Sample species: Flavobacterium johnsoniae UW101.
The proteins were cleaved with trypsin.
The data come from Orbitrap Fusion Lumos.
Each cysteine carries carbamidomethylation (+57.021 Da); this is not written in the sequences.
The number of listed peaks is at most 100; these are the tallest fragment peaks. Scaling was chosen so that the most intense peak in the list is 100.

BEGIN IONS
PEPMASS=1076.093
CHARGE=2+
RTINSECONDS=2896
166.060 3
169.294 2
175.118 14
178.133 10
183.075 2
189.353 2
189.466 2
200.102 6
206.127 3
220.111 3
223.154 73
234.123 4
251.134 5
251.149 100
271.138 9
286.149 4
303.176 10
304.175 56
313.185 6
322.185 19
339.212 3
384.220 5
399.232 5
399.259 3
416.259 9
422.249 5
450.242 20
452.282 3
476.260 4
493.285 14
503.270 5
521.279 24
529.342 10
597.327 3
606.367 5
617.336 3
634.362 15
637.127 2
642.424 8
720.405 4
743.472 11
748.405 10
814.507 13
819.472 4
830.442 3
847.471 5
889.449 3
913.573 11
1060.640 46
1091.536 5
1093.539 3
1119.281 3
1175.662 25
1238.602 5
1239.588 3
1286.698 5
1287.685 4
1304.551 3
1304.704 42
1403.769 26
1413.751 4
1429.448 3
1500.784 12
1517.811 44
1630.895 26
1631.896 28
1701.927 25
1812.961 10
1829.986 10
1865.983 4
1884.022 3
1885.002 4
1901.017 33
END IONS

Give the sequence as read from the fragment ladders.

The neutral mass is 2150.171 Da for the 2+ precursor at m/z 1076.093.

From the C-terminus, the y series, with water plus one proton (19.018) as its origin:
y1 175.118: +156.100 = R
y2 303.176: +128.058 = Q
y3 416.259: +113.083 = L/I
y4 529.342: +113.083 = L/I
y5 642.424: +113.082 = L/I
y6 743.472: +101.048 = T
y7 814.507: +71.035 = A
y8 913.573: +99.066 = V
y9 1060.640: +147.067 = F
y10 1175.662: +115.022 = D
y11 1304.704: +129.042 = E
y12 1403.769: +99.065 = V
y13 1517.811: +114.042 = N
y14 1630.895: +113.084 = L/I
y15 1701.927: +71.032 = A
y16 1829.986: +128.059 = Q
y17 1901.017: +71.031 = A
Taking the last y ion from MH+ leaves 250.16 = a gap, perhaps H + L/I

b series, N-terminal residue first, counted from a proton (1.007):
b2 251.149: +250.142 = a gap, perhaps H + L/I
b3 322.185: +71.036 = A
b4 450.242: +128.057 = Q
b5 521.279: +71.037 = A
b6 634.362: +113.083 = L/I
b7 748.405: +114.043 = N
b8 847.471: +99.066 = V
b10 1091.536: +244.065 = a gap, perhaps D + E
b11 1238.602: +147.066 = F

What the steps support is [gap 250.142]AQALNVEDFVATLLLQR; they leave the rest open. L stands for leucine or isoleucine, which have the same mass.

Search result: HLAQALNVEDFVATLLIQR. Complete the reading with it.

The gap of 250.142 is HL, calculated 250.143.
Its calculated mass is 2150.185 Da, and the precursor gives 2150.171.

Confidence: 0.99
Marked peaks: 175.118 (y1), 200.102 (int. AQ), 223.154 (a2), 251.149 (b2), 271.138 (int. AQA), 286.149 (y2-NH3), 303.176 (y2), 304.175 (b3-H2O), 313.185 (int. LAQ), 322.185 (b3), 384.220 (int. LAQA), 399.232 (y3-NH3), 399.259 (int. ATLL), 416.259 (y3), 422.249 (a4), 450.242 (b4), 493.285 (a5), 503.270 (b5-H2O), 521.279 (b5), 529.342 (y4), 606.367 (a6), 617.336 (b6-NH3), 634.362 (b6), 642.424 (y5), 720.405 (a7), 743.472 (y6), 748.405 (b7), 814.507 (y7), 819.472 (a8), 830.442 (b8-NH3), 847.471 (b8), 913.573 (y8), 1060.640 (y9), 1091.536 (b10), 1175.662 (y10), 1238.602 (b11), 1286.698 (y11-H2O), 1287.685 (y11-NH3), 1304.704 (y11), 1403.769 (y12), 1500.784 (y13-NH3), 1517.811 (y13), 1630.895 (y14), 1631.896 (y14+i), 1701.927 (y15), 1812.961 (y16-NH3), 1829.986 (y16), 1884.022 (y17-NH3), 1901.017 (y17)